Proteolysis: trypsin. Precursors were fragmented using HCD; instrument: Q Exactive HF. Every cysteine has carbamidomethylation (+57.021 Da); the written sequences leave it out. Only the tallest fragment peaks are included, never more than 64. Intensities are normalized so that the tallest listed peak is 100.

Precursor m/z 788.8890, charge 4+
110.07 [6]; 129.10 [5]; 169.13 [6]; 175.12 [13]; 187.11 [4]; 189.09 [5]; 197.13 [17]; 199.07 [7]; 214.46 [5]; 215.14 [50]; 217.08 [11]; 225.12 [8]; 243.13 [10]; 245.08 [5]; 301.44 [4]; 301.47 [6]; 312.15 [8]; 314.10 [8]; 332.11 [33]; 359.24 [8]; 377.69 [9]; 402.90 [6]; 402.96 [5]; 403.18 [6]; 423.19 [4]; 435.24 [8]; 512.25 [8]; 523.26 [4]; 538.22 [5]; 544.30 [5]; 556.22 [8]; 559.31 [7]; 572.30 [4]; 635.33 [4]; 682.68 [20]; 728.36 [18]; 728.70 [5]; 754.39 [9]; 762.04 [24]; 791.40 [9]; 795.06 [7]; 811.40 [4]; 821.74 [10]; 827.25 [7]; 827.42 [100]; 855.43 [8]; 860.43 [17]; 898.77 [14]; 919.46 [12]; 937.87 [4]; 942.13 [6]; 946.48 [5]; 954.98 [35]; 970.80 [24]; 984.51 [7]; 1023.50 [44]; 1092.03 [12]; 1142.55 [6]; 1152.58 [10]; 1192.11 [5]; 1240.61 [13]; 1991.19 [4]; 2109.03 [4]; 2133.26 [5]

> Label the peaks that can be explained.
110.07 → H immonium
169.13 → internal-VP-CO
175.12 → y1
189.09 → internal-SE-CO
197.13 → internal-VP
199.07 → internal-SE-H2O
215.14 → a2
217.08 → internal-SE
225.12 → b2-H2O
243.13 → b2
245.08 → internal-ED
312.15 → b3-H2O
314.10 → internal-SED-H2O
332.11 → internal-SED
359.24 → y3
556.22 → b5-H2O
559.31 → y5
572.30 → internal-PVTHH
682.68 → y20^3
728.36 → y21^3
754.39 → y15-NH3^2
762.04 → y22^3
791.40 → y16^2
795.06 → y23^3
827.42 → y24^3
855.43 → y17^2
860.43 → y25^3
898.77 → y26^3
919.46 → y18^2
946.48 → y19-NH3^2
954.98 → y19^2
970.80 → y28^3
984.51 → y10
1023.50 → y20^2
1092.03 → y21^2
1142.55 → y22^2
1152.58 → y12
1192.11 → y23^2
1240.61 → y24^2

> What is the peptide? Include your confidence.
ELSEDVPVTHHAQQGSERPAPAGAEAEALR [secure]

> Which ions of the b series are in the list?
b2.